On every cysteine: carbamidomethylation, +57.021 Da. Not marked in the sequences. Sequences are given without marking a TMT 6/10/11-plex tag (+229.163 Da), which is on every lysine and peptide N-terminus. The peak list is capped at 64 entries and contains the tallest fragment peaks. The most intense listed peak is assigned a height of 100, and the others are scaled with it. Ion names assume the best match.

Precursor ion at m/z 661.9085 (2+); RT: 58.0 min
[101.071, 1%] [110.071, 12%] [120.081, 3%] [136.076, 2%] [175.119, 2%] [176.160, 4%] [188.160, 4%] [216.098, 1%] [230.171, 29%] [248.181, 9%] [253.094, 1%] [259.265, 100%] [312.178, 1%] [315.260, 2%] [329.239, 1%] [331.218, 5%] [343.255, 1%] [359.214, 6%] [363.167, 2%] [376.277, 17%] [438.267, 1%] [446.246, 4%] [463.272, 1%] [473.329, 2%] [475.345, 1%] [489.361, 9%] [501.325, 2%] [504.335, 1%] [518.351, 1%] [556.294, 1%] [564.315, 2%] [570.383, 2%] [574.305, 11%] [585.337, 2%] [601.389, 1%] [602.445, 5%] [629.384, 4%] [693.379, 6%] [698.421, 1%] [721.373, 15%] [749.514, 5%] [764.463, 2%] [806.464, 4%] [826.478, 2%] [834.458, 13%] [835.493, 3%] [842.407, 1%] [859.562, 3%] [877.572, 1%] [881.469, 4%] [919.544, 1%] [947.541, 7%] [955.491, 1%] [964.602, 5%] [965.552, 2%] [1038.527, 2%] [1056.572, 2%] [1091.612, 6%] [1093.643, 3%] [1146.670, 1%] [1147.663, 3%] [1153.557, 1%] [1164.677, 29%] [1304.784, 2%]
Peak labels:
376.28	y1
489.36	y2
602.45	y3
749.51	y4
877.57	y5
964.60	y6
359.21	b1
446.25	b2
574.31	b3
721.37	b4
834.46	b5
947.54	b6
556.29	b3-H2O
331.22	a1
693.38	a4
806.46	a5
919.54	a6
363.17	SQF internal
101.07	Q immonium
120.08	F immonium
230.17	tag ion
Top candidate: ESQFLLK, 0.99
Modifications: only the fixed ones
Calculated monoisotopic mass: 1321.8011 Da
Share of listed intensity explained: 39%
Bonds covered: 6 of 6
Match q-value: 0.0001
Protein match: IMPACT family member YvyE (yvyE, P32437)
Organism: Bacillus subtilis
Stretches of unproven order: none

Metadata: Sample origin: Bacillus subtilis PY79. The sample: strain: PY79; material: mature spores; extract: high pH reversed-phase peptide fraction; fraction: 5. Proteolysis was carried out with trypsin. Instrument of acquisition: Orbitrap Fusion.